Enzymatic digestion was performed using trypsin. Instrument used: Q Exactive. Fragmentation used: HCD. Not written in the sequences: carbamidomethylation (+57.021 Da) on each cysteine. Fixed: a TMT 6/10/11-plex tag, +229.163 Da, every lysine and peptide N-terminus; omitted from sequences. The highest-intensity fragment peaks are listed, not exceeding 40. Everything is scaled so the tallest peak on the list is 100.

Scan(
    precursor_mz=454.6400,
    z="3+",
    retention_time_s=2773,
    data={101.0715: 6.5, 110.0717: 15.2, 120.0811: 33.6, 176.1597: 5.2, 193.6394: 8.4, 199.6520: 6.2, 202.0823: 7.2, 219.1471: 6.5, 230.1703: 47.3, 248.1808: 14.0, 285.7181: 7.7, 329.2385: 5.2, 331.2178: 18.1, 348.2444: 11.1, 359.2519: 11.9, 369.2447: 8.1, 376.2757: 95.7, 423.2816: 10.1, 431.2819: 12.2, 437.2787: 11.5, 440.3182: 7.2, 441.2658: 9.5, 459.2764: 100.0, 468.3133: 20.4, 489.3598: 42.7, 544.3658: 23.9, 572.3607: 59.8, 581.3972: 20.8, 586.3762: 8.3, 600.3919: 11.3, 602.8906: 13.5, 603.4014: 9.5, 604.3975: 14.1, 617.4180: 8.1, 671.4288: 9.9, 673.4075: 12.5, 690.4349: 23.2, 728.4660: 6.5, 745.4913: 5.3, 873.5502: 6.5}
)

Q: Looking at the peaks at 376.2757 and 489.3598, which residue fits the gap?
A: Between the peaks lies a gap of 113.0841, matching leucine or isoleucine (L/I), for which the residue mass is 113.0841.

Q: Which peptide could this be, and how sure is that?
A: RVIFQLK
Probability: 0.98
Also possible: none in contention

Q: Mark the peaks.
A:
imm Q: 101.0715
imm F: 120.0811
b(1)++: 193.6394
tag ion: 230.1703
y(1)-NH3: 359.2519
y(1): 376.2757
b(5)++: 437.2787
b(2)-NH3: 468.3133
y(2): 489.3598
b(3)-NH3: 581.3972
y(3)-NH3: 600.3919
y(3): 617.4180
b(4)-NH3: 728.4660
b(4): 745.4913
b(5): 873.5502

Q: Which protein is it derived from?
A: Myosin-6 (Myh6, Q02566), residues 273 to 279; it is shared, with other genes numbering 1.

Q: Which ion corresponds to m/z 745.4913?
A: The identity of the m/z 745.4913 peak is b(4): the first 4 residues (RVIF), charge 1+.